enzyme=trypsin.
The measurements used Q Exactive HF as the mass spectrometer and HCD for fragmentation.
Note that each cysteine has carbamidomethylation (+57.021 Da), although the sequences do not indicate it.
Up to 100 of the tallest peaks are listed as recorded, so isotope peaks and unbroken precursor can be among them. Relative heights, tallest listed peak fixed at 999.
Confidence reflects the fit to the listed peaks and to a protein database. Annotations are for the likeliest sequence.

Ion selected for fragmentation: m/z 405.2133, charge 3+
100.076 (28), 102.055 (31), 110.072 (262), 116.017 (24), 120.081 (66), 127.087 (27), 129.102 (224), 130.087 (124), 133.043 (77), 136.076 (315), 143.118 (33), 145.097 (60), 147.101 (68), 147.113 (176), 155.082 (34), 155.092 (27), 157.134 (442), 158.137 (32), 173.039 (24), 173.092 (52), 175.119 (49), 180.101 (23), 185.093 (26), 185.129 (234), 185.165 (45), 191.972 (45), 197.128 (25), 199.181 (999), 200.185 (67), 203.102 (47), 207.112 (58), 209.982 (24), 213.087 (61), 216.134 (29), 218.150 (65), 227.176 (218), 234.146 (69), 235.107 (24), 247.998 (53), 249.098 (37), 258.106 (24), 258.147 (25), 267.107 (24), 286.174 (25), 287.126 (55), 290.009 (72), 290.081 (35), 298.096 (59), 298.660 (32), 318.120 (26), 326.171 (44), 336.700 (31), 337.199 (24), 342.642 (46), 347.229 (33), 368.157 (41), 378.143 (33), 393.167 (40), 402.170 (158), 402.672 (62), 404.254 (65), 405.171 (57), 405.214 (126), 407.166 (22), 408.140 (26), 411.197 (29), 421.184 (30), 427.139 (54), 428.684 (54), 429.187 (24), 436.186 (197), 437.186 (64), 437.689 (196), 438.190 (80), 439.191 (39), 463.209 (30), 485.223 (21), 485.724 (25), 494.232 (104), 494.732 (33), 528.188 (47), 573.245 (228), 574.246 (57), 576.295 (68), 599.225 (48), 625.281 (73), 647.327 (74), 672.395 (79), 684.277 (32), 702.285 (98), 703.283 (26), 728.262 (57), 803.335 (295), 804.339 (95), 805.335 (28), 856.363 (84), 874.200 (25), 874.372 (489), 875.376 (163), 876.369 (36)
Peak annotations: 102.055 -> imm E, 110.072 -> imm H, 129.102 -> y1-H2O+, 130.087 -> y1-NH3+, 133.043 -> imm C(cam), 145.097 -> internal AT-CO, 147.113 -> y1+, 155.082 -> internal AT-H2O, 157.134 -> internal IA-CO, 158.137 -> internal IA-CO isotope, 173.092 -> internal AT, 185.129 -> internal IA, 199.181 -> a2+, 200.185 -> a2+ isotope, 227.176 -> b2+, 249.098 -> internal EH-H2O, 258.147 -> y2-H2O+, 267.107 -> internal EH, 286.174 -> internal IAT, 287.126 -> y4++, 290.081 -> internal CE, 298.096 -> internal HC, 342.642 -> y5-H2O++, 368.157 -> internal TEH, 393.167 -> y6-H2O++, 402.170 -> y6++, 402.672 -> y6++ isotope, 405.214 -> p+++, 427.139 -> internal EHC, 428.684 -> y7-H2O++, 429.187 -> y7-H2O++ isotope, 436.186 -> y3+, 437.186 -> y3+ isotope, 437.689 -> y7++, 438.190 -> y7++ isotope, 439.191 -> internal ATEH, 485.223 -> y8-H2O++, 485.724 -> y8-H2O++ isotope, 494.232 -> y8++, 494.732 -> y8++ isotope, 528.188 -> internal TEHC, 573.245 -> y4+, 574.246 -> y4+ isotope, 684.277 -> y5-H2O+, 702.285 -> y5+, 703.283 -> y5+ isotope, 803.335 -> y6+, 804.339 -> y6+ isotope, 805.335 -> y6+ 2nd isotope, 856.363 -> y7-H2O+, 874.372 -> y7+, 875.376 -> y7+ isotope
Peptide candidates:
- IIIATEHCEK [99%]
PTMs: only the fixed ones | Elemental formula: C52H88N14O17S | Matched intensity: 73% | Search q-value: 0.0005